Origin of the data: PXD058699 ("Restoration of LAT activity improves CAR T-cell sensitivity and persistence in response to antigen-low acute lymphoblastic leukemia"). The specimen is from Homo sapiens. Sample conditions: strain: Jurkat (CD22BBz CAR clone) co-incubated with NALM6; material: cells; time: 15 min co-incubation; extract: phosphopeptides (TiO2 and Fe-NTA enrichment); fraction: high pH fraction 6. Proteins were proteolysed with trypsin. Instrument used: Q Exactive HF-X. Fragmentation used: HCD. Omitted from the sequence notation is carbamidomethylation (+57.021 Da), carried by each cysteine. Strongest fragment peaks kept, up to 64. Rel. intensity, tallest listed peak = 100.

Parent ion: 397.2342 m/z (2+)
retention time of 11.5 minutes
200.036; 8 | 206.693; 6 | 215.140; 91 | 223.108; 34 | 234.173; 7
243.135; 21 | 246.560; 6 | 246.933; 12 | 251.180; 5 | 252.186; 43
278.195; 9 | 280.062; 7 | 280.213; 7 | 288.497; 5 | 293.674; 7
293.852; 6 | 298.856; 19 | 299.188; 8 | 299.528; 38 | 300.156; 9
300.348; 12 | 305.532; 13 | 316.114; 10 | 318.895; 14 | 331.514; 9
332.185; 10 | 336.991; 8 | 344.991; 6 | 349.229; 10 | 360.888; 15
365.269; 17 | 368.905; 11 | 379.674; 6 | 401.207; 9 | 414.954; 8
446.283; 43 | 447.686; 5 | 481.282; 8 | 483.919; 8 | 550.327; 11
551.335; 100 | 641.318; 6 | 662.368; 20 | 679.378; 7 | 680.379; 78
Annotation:
m/z 252.186: y2 +TK(+4)
m/z 365.269: y3 +L
m/z 551.335: y5 +GE
m/z 680.379: y6 +E
m/z 243.135: b2 +LE
m/z 300.156: b3 +G
m/z 234.173: y2-H2O
m/z 662.368: y6-H2O
m/z 215.140: a2
m/z 316.114: int. EGE
m/z 401.207: int. GELT
First choice: LEGELTK(+4)
Confidence: very high
Formula: C34H56[2H]4N8O13 | Calculated mass: 792.4531 Da | Error: +1.0 ppm | Cleavages seen: 5 of 6 | From protein: Spliceosome associated factor 3, U4/U6 recycling protein (SART3, Q15020) | Residues: 124-130 | Taxon: Homo sapiens | Residues the ladder does not order: T6-K7